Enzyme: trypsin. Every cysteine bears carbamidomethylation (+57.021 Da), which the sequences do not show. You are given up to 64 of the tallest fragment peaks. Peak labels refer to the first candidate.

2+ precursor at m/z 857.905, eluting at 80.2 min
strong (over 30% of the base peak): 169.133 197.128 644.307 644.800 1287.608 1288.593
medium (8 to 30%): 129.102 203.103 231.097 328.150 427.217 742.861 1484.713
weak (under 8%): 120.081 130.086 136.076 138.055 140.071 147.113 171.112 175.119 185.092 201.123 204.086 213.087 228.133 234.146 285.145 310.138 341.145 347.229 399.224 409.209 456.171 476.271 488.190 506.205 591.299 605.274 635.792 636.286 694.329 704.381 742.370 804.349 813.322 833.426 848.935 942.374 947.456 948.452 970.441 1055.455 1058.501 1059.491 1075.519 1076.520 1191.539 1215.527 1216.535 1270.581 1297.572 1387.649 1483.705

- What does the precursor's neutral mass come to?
  1713.795 Da, which is the difference m/z − 1.00728 multiplied by 2.

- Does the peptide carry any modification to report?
  Affirmative: deamidation on Q12.

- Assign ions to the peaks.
  y1 +K = 147.113, y2 +S = 234.146, y3 +L = 347.229, y4 +Q(deam) = 476.271, y5 +D = 591.299, y6 +L = 704.381, y7 +E = 833.426, y8 +D = 948.452, y9 +Q = 1076.520, y10 +D = 1191.539, y11 +P = 1288.593, y11 2+ = 644.800, y12 +V = 1387.649, y12 2+ = 694.329, y13 +P = 1484.713, y13 2+ = 742.861, b2 +TE = 231.097, b3 +P = 328.150, b4 +V = 427.217, y1-H2O = 129.102, y1-NH3 = 130.086, y9-H2O = 1058.501, y9-NH3 = 1059.491, y11-H2O = 1270.581, y11-H2O 2+ = 635.792, y11-NH3 2+ = 636.286, b2-H2O = 213.087, b3-H2O = 310.138, b4-H2O = 409.209, a2 = 203.103, a4 = 399.224, internal-PV-CO = 169.133, internal-PV = 197.128, internal-LS = 201.123, internal-PDQ = 341.145, internal-PDQD = 456.171

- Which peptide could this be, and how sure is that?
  {"TEPVPDQDELDQ(deam)LSK": "99%"}